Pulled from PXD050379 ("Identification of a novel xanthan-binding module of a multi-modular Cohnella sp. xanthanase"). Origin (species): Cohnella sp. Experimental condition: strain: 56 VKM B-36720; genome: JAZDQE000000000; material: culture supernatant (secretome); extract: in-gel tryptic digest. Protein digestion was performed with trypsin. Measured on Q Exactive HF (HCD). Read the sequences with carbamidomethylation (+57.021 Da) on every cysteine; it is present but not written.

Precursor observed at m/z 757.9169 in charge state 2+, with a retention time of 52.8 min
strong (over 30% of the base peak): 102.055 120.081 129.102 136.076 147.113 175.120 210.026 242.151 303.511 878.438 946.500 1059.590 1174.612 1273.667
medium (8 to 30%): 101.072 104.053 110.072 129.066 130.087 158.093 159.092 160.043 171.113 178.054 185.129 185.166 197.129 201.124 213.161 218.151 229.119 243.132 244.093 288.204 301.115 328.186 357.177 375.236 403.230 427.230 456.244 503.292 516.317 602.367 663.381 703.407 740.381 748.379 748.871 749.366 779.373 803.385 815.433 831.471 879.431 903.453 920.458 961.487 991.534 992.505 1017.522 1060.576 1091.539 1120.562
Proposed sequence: GAIVDIDQTVQSIR
Confidence in the match: 0.99
Formula: C64H111N19O23
Matched intensity: 38%
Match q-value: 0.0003
Ions assigned:
y1 +R: 175.120
y2 +I: 288.204
y3 +S: 375.236
y4 +Q: 503.292
y5 +V: 602.367
y6 +T: 703.407
y7 +Q: 831.471
y8 +D: 946.500
y9 +I: 1059.590
y10 +D: 1174.612
y11 +V: 1273.667
b2 +GA: 129.066
b3 +I: 242.151
b5 +VD: 456.244
y1-NH3: 158.093
a2: 101.072
int(IVD): 328.186
int(IDQ): 357.177